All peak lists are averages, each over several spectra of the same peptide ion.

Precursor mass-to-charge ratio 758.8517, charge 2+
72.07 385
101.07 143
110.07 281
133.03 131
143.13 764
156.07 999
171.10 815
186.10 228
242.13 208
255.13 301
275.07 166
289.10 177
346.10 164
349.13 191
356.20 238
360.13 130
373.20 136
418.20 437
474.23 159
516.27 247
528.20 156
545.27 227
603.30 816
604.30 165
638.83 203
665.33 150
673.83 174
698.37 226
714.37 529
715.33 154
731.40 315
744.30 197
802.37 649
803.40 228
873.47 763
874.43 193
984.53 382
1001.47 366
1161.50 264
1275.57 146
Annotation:
  156.07 y1 +H
  255.13 y2 +V
  418.20 y3 +Y
  603.30 y5 +GQ
  731.40 y6 +Q
  802.37 y7 +A
  873.47 y8 +A
  1001.47 y9 +Q
  1161.50 y10 +C[Carbamidomethyl]
  1275.57 y11 +N
  673.83 y12++ +A
  171.10 b2 +AV
  242.13 b3 +A
  356.20 b4 +N
  516.27 b5 +C[Carbamidomethyl]
  715.33 b7 +QA
  528.20 y4-H2O
  698.37 b7-NH3
  143.13 a2
  72.07 Imm-V
  110.07 Imm-H
  604.30 y5 iso1
  803.40 y7 iso1
  874.43 y8 iso1
Proposed sequence: AVANC[Carbamidomethyl]QAAQGQYVH
Confidence: almost certain
Also possible: none
Modifications: carbamidomethylation on C5; Molecular formula: C63H97N21O21S; Cleavages seen: 11 of 13; Protein: Fructose-bisphosphate aldolase B (Aldob, P00884); Position in protein: 332-345

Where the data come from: Sample: Rattus norvegicus. Fragmentation = CID. MS2 resolution: low (0.5 m/z tolerance).